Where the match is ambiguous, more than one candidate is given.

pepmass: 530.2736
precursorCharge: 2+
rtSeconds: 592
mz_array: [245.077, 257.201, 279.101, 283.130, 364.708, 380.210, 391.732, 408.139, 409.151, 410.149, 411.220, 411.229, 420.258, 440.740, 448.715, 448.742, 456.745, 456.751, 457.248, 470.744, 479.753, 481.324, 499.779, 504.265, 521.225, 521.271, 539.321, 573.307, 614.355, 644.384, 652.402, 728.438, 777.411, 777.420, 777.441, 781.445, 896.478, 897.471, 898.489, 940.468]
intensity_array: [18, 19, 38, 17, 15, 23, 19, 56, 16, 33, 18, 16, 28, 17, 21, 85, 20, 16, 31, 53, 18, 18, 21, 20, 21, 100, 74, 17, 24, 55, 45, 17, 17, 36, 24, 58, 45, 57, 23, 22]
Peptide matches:
  YDEIKKYT - 99%
Elemental formula: C49H74N10O16 | Mass error: +4.0 ppm | Matched intensity: 57% | Cleavages seen: 7 of 7 | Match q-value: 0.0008 | Measured neutral mass: 1058.533 Da
Fragment matches:
  521.271 p-H2O 2+
  448.742 y7 2+
  539.321 y4
  781.445 y6
  408.139 b3
  470.744 b7 2+
  896.478 y7
  652.402 y5
  279.101 b2
  420.258 KKY internal
  380.210 b6-H2O 2+
  940.468 b7
  521.225 b4
  245.077 DE internal
  411.220 y3
  777.411 b6
  283.130 y2

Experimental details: Sample: Mus musculus. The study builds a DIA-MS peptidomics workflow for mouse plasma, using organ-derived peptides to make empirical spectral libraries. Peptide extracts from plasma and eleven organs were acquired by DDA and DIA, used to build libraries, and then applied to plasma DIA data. Proteolytic digestion was not part of the sample preparation. Instrument of acquisition: timsTOF HT.